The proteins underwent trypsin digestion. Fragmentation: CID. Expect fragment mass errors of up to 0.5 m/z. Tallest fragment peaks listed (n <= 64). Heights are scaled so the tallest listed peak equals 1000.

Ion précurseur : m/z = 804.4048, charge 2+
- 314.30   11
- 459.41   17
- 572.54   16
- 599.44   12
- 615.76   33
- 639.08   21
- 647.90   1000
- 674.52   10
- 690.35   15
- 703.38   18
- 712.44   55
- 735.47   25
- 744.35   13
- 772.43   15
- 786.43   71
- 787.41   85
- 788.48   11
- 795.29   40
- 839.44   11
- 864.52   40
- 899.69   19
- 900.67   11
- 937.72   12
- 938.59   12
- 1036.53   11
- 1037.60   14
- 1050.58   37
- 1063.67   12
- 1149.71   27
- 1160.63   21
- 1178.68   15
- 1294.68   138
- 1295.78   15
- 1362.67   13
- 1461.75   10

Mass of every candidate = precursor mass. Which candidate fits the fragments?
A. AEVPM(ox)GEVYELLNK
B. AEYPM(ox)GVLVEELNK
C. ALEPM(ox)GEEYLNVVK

ALEPM(ox)GEEYLNVVK (C). Matching the b and y ions to the spectrum gives 1 for A, 1 for B and 16 for C.

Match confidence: almost certain, 99%
Labelled peaks:
639.08	y11-H2O++
647.90	y11++
712.44	y12++
735.47	y6
744.35	b7
795.29	prec-H2O++
864.52	y7
1050.58	y9
1149.71	b10
1294.68	y11
1295.78	y11 13C
1362.67	b12
1461.75	b13